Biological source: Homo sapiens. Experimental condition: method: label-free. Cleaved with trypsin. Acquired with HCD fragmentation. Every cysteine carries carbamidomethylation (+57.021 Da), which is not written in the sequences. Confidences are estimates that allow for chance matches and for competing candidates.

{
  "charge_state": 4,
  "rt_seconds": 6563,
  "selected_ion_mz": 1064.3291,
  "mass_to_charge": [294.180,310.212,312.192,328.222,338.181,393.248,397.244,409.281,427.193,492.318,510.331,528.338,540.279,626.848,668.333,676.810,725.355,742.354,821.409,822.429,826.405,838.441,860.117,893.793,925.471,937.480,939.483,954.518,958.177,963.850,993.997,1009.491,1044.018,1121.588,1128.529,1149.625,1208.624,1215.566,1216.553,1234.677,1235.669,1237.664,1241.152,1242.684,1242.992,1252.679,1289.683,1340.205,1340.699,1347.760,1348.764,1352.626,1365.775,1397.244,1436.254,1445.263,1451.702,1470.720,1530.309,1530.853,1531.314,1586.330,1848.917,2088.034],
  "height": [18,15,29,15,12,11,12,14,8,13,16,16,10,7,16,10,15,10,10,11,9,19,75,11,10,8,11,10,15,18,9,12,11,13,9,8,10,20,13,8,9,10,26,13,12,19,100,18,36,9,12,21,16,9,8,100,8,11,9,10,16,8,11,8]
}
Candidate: ILTVTPSNQLQGLPLTPPVVVTHGVQIVHSSGELFQEYR
Certainty: fairly confident
Mods: none | Elemental formula: C193H309N51O57 | Calculated monoisotopic mass: 4253.2848 Da | Precursor mass error: +0.6 ppm | Intensity explained: 74% | Cleavages seen: 17 of 38 | Protein match: Msx2-interacting protein (SPEN, Q96T58) | Measured neutral mass: 4253.287 Da
Peaks accounted for:
mz,ion
294.18,int. PPV
310.21,b(3)-H2O
312.19,int. PLT
328.22,b(3)
338.18,y(2)
393.25,int. PPVV
409.28,b(4)-H2O
427.19,int. PSNQ
492.32,int. PPVVV
510.33,b(5)-H2O
528.34,b(5)
540.28,int. PSNQL
668.33,int. PSNQLQ
676.81,y(11)++
742.35,y(5)
860.12,y(23)+++
893.79,y(24)+++
954.52,b(9)
963.85,y(26)+++
1044.02,y(18)++
1128.53,y(9)
1215.57,y(10)
1234.68,b(12)-H2O
1235.67,b(12)-NH3
1241.15,y(22)++
1242.99,y(34)+++
1252.68,b(12)
1289.68,y(23)++
1340.21,y(24)++
1340.70,y(24)++ isotope
1347.76,b(13)-H2O
1348.76,b(13)-NH3
1352.63,y(11)
1365.78,b(13)
1436.25,y(26)-H2O++
1445.26,y(26)++
1451.70,y(12)
1530.31,y(28)++
1848.92,y(16)